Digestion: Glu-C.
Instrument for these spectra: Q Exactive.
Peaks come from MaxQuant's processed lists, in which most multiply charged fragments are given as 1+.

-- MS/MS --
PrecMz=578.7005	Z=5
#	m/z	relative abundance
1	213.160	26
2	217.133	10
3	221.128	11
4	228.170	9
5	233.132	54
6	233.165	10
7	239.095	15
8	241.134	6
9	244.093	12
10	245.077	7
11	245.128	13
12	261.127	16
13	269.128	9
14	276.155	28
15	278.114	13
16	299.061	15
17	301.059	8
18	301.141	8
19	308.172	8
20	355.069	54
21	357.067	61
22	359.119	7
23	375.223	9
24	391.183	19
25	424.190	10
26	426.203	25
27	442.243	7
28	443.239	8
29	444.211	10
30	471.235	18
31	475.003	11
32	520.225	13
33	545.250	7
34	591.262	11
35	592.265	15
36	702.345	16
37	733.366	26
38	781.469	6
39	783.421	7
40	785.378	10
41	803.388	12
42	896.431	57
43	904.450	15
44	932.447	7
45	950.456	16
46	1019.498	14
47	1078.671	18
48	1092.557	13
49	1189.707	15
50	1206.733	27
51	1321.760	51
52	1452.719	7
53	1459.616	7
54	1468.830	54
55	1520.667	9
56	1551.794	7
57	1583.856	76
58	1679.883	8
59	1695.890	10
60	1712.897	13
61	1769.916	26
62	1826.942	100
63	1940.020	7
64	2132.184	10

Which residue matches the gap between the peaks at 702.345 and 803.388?
The gap comes to 101.043. The residue that fits is threonine (T), residue mass 101.048.

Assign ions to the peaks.
276.155 is y2 | 375.223 is y3 | 781.469 is y6 | 1078.671 is y9 | 1206.733 is y10 | 1321.760 is y11 | 1468.830 is y12 | 1583.856 is y13 | 1712.897 is y14 | 1769.916 is y15 | 1826.942 is y16 | 1940.020 is y17 | 228.170 is b2 | 702.345 is b7 | 803.388 is b8 | 950.456 is b9 | 1189.707 is y10-NH3 | 783.421 is y13-H2O++ | 785.378 is b8-H2O | 932.447 is b9-H2O | 213.160 is int IV | 244.093 is int DQ | 245.077 is int ED | 359.119 is int GGED

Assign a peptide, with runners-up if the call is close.
VKSTNGDTFLGGEDFDQALLRHIVKE (0.99)

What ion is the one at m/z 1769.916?
At m/z 1769.916 the ion is y15, which denotes the last 15 residues (GEDFDQALLRHIVKE), charge 1+.